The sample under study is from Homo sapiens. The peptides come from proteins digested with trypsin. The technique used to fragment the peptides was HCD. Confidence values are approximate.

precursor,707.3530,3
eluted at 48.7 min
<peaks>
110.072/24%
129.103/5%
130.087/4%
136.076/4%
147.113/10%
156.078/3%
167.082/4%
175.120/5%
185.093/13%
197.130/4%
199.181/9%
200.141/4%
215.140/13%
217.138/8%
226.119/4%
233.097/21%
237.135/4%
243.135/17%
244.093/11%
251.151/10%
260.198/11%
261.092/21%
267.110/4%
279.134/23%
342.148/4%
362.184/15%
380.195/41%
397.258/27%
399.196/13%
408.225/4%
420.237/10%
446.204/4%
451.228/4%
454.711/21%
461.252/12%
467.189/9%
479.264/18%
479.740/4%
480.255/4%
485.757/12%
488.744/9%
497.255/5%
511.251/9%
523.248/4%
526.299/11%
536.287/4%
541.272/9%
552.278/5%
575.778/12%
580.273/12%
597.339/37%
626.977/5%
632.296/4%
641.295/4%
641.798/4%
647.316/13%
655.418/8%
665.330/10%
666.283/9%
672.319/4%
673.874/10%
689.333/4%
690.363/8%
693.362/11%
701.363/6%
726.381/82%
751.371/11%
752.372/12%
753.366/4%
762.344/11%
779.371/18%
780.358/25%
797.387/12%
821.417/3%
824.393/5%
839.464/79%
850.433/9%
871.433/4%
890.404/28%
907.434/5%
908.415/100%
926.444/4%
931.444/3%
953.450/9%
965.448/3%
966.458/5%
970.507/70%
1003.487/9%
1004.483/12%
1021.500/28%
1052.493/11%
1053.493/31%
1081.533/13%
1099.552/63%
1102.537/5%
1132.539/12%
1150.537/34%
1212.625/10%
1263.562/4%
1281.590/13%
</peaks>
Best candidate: ELHVGEN[Deamidated]QIEMLEAEHLK
ID confidence: fairly high
Alternative assignments: ELHVGENQ[Deamidated]IEMLEAEHLK, very low
Localization is not certain.
Mods: deamidation on N7; Formula: C91H146N24O32S; From protein: Leucine-rich repeat-containing protein 40 (LRRC40, Q9H9A6); Measured neutral mass: 2119.037 Da; Stretches of unproven order: E1-L2
Peak labels (best match):
- b8, 908.415
- y6, 726.381
- y7, 839.464
- y8, 970.507
- y9, 1099.552
- b3, 380.195
- y5, 597.339
- b10, 1150.537
- b8-H2O, 890.404
- b9, 1021.500
- y3, 397.258
- b7, 780.358
- immonium H, 110.072
- EM internal, 261.092
- b8 2+, 454.711
- EM-CO internal, 233.097
- b4, 479.264
- b2, 243.135
- b3-H2O, 362.184
- a2, 215.140
- y9-H2O, 1081.533
- b11, 1281.590
- b6-H2O, 647.316
- b10-H2O, 1132.539
- b10 2+, 575.778
- b9-NH3, 1004.483
- y8 2+, 485.757
- b4-H2O, 461.252
- y2, 260.198
- y4, 526.299
- N[Deamidated]Q internal, 244.093
- y10, 1212.625
- LH internal, 251.151
- y7 2+, 420.237
- y1, 147.113
- b6, 665.330
- y9-H2O 2+, 541.272
- b9-H2O, 1003.487
- EAEH internal, 467.189
- b9 2+, 511.251
- y1-H2O, 129.103
- y1-NH3, 130.087
- b11-H2O, 1263.562
- HV internal, 237.135
- b11-H2O 2+, 632.296
- b5, 536.287
- EH internal, 267.110
- b11 2+ isotope, 641.798
- b11 2+, 641.295